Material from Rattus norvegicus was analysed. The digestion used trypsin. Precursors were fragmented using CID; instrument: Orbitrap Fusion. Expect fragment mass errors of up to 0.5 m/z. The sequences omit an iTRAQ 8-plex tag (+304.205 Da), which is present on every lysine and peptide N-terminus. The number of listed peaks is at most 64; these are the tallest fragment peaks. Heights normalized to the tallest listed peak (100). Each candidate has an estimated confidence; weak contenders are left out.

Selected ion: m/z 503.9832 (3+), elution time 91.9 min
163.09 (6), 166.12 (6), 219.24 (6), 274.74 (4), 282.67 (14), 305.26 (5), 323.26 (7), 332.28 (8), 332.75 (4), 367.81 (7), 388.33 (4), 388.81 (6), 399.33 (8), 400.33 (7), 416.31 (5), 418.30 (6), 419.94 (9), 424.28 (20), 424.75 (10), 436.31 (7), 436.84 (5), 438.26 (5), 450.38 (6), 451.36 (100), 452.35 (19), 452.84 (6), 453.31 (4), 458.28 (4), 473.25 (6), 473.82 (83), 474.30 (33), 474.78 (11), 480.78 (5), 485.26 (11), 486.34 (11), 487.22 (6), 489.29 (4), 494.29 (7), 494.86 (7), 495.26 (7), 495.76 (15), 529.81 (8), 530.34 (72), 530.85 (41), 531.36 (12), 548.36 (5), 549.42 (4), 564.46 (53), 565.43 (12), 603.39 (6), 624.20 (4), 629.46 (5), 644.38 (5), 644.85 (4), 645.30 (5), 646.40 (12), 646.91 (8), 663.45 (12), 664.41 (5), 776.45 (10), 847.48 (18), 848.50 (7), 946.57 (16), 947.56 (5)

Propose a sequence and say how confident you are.
TGAEALVLK
Match confidence: 0.95

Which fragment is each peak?
451.36 y1
473.82 b7^2+
530.34 b8^2+
564.46 y2
424.28 y5^2+ or b6^2+
452.35 y1 isotope
847.48 b6
946.57 b7
282.67 y2^2+
565.43 y2 isotope
646.40 y3-17
663.45 y3
776.45 y4
848.50 b6 isotope
367.81 b5^2+
388.81 y4^2+
664.41 y3 isotope
947.56 b7 isotope

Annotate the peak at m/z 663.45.
For m/z 663.45, the assignment is y3: the last 3 residues (VLK), charge 1+.

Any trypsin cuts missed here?
No.